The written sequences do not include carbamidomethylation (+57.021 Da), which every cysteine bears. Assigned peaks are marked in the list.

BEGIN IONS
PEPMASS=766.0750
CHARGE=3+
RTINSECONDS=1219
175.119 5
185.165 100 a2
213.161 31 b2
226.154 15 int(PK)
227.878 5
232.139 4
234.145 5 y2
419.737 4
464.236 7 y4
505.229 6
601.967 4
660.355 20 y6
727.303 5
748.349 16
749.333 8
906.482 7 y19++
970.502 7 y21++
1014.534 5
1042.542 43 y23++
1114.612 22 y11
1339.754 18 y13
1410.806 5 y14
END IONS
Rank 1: LVGSGAGSDAAAPKPASAKPVTESK
Confidence in the match: 90%
Also possible: -
Modified residues: none | Calculated monoisotopic mass: 2295.2070 Da | Error: -1.7 ppm | Source protein: Phage tail protein (Pden_1996, A1B3J4) | Protein positions: 80-104 | Species: Paracoccus denitrificans | Residues the ladder does not order: L1-V2, G3-S4, G5-A6, G7-A11, P13-K14, P15-K19, P20-V21, T22-E23, S24-K25

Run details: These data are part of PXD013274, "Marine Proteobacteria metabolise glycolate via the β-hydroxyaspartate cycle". Source organism: Paracoccus denitrificans PD1222. The sample: strain: PD1222; material: cells; time: mid-exponential phase; extract: SDS lysate, tryptic peptides (SP3). Proteolysis: trypsin. The spectra were recorded on Q Exactive.